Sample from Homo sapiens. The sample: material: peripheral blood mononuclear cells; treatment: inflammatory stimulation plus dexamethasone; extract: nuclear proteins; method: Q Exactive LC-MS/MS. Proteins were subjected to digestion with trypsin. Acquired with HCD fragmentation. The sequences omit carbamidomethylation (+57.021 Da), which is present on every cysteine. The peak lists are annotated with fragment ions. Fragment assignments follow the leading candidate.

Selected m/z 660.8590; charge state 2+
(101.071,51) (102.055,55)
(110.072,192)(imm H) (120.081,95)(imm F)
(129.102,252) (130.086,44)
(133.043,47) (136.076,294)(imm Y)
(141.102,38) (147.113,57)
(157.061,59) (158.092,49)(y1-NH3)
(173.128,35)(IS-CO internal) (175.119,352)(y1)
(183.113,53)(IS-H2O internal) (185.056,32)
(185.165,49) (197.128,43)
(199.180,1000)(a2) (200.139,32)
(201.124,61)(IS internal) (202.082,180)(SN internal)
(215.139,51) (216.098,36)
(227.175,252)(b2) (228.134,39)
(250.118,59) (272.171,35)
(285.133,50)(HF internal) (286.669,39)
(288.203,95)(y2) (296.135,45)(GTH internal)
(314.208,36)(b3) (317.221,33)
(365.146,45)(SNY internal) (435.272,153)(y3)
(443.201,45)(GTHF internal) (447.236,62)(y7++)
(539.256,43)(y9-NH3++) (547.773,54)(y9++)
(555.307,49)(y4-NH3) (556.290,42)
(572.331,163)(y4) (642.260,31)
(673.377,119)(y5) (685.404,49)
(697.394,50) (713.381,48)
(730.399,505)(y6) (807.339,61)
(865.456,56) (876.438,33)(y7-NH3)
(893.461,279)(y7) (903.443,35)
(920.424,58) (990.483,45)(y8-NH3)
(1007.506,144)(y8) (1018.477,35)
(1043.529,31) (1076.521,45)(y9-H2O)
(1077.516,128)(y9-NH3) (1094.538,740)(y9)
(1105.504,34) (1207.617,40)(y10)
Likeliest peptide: LISNYGTHFIR, high, 99%
Elemental formula: C61H93N17O16 | Calculated mass: 1319.6986 Da | Bonds covered: 10 of 10 | From protein: Perforin-1 (PRF1, P14222) | Location: 215-225 | Organism: Homo sapiens | Precursor neutral mass: 1319.703 Da